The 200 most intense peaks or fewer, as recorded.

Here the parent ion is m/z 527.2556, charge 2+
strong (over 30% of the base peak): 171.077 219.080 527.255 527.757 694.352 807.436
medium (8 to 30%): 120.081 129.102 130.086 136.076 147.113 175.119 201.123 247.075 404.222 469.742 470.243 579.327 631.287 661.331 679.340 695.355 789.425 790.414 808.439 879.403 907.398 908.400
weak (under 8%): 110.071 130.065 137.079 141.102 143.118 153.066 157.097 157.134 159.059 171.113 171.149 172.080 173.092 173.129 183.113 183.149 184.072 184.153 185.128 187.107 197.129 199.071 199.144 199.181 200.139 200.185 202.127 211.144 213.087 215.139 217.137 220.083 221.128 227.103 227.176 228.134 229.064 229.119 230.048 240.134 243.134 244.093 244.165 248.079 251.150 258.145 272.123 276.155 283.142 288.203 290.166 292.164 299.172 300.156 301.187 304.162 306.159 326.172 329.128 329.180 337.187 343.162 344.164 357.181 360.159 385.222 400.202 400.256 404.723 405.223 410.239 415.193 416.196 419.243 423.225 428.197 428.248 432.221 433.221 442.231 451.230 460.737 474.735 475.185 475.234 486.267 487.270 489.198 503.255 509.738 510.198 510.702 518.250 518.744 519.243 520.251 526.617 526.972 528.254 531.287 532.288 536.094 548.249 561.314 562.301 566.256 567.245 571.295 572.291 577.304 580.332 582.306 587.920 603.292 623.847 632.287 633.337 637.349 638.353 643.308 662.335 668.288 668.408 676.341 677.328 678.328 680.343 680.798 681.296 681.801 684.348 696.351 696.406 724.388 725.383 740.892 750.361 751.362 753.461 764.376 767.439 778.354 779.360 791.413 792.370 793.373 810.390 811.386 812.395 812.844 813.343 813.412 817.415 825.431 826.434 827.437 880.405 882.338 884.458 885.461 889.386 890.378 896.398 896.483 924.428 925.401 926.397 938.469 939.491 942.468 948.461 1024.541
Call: N(deam)MLDRFEK (confidence 99%)
Modifications: deamidation on N1; Monoisotopic mass: 1052.4961 Da; Precursor error: +0.5 ppm; Intensity explained: 68%; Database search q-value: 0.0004; Measured neutral mass: 1052.497 Da
Fragment assignments: 120.08 is imm F | 129.10 is y1-H2O | 130.09 is y1-NH3 | 147.11 is y1 | 201.12 is int LD-CO | 202.13 is int LD-CO isotope | 219.08 is a2 | 220.08 is a2 isotope | 229.06 is b2-H2O | 229.12 is int LD | 230.05 is b2-NH3 | 247.08 is b2 | 248.08 is b2 isotope | 258.15 is y2-H2O | 276.16 is y2 | 290.17 is y4++ | 360.16 is b3 | 385.22 is int LDR | 404.22 is y6++ | 404.72 is y6++ isotope | 405.22 is y6++ 2nd isotope | 423.23 is y3 | 433.22 is int RFE | 460.74 is y7-H2O++ | 469.74 is y7++ | 470.24 is y7++ isotope | 475.19 is b4 | 518.25 is precursor-H2O++ | 518.74 is precursor-NH3++ | 519.24 is precursor-NH3++ isotope | 527.26 is precursor++ | 527.76 is precursor++ isotope | 528.25 is precursor++ 2nd isotope | 532.29 is int LDRF | 548.25 is int DRFE | 561.31 is y4-H2O | 562.30 is y4-NH3 | 579.33 is y4 | 580.33 is y4 isotope | 603.29 is a5 | 631.29 is b5 | 632.29 is b5 isotope | 676.34 is y5-H2O | 677.33 is y5-NH3 | 678.33 is y5-NH3 isotope | 694.35 is y5 | 695.36 is y5 isotope | 750.36 is a6 | 751.36 is a6 isotope | 778.35 is b6 | 779.36 is b6 isotope | 789.43 is y6-H2O | 790.41 is y6-NH3 | 791.41 is y6-NH3 isotope | 807.44 is y6 | 808.44 is y6 isotope | 879.40 is a7 | 880.41 is a7 isotope | 889.39 is b7-H2O | 890.38 is b7-NH3 | 907.40 is b7 | 908.40 is b7 isotope | 938.47 is y7

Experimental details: Material from Mus musculus was analysed. Recorded for this sample: strain: Min6; material: pancreatic beta cell line cells; treatment: anti-Flag pull-down; extract: Flag immunoprecipitation eluate. Protease for the digest: trypsin. Acquisition details: instrument Orbitrap Fusion Lumos, fragmentation HCD.